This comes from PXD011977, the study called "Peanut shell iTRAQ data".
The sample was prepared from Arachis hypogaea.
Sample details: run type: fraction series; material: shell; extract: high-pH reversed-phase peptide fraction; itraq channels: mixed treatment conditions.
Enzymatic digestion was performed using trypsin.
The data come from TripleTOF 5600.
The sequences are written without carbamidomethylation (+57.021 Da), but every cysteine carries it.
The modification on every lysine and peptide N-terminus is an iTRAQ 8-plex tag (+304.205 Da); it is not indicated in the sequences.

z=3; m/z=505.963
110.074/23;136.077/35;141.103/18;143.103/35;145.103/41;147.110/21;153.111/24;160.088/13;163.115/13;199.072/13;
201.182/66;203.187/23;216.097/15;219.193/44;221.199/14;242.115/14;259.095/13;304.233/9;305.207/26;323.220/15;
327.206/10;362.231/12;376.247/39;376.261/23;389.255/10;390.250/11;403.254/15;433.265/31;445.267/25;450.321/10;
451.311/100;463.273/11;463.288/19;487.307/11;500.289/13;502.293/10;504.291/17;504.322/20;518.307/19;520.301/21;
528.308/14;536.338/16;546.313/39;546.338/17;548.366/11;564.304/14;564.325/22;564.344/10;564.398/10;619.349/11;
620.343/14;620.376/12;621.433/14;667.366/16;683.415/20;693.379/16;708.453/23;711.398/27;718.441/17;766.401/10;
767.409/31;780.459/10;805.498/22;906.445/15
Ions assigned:
y1	451.311
y2	564.398
y3	621.433
y4	708.453
y5	805.498
y5^2	403.254
b1	376.247
b2	463.288
b3	564.325
b4	711.398
y7-18^2	518.307
b2-18	445.267
b3-18	546.313
b4-18	693.379
a3	536.338
prec-17^3	500.289
Peptide call: ASTFPSGIK, probability 99%
Modified residues: only the fixed ones | Matched intensity: 32% | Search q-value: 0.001 | Order not shown by the fragments: none